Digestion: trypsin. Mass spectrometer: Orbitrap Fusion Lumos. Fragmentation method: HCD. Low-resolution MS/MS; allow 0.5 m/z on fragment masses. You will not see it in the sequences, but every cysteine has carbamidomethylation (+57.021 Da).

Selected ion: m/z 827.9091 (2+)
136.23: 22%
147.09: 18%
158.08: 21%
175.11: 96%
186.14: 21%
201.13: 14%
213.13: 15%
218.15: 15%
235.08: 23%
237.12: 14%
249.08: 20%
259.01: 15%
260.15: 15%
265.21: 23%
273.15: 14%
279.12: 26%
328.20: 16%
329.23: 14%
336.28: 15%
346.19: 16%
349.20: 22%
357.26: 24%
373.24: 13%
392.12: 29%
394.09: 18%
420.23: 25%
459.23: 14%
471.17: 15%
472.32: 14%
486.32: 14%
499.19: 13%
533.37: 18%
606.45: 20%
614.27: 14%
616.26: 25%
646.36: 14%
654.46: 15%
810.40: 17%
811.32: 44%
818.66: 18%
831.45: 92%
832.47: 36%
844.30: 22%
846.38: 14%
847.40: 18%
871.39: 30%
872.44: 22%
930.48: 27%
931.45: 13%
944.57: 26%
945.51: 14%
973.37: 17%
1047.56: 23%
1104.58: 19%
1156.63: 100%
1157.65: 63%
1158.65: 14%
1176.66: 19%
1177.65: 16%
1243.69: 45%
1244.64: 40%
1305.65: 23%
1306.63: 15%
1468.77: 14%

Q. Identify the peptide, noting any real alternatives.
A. YTM[Oxidation]SPDLPQFLQAK
Probability correct: 0.99
Other contenders: none

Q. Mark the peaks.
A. y1 +K at 147.09, y2 +A at 218.15, y3 +Q at 346.19, y4 +L at 459.23, y5 +F at 606.45, y7 +PQ at 831.45, y8 +L at 944.57, y10 +PD at 1156.63, y11 +S at 1243.69, b2 +YT at 265.21, b4 +M[Oxidation]S at 499.19, y2-NH3 at 201.13, y3-H2O at 328.20, b3-H2O at 394.09, a2 at 237.12, a4 at 471.17, y7 isotope at 832.47, y8 isotope at 945.51, y10 isotope at 1157.65, y11 isotope at 1244.64

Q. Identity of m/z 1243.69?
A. Ion: y11. m/z: 1243.69. Corresponds to the last 11 residues (SPDLPQFLQAK), charge 1+.

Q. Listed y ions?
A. y1, y2, y3, y4, y5, y7, y8, y10 and y11.

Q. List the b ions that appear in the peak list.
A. b2 and b4.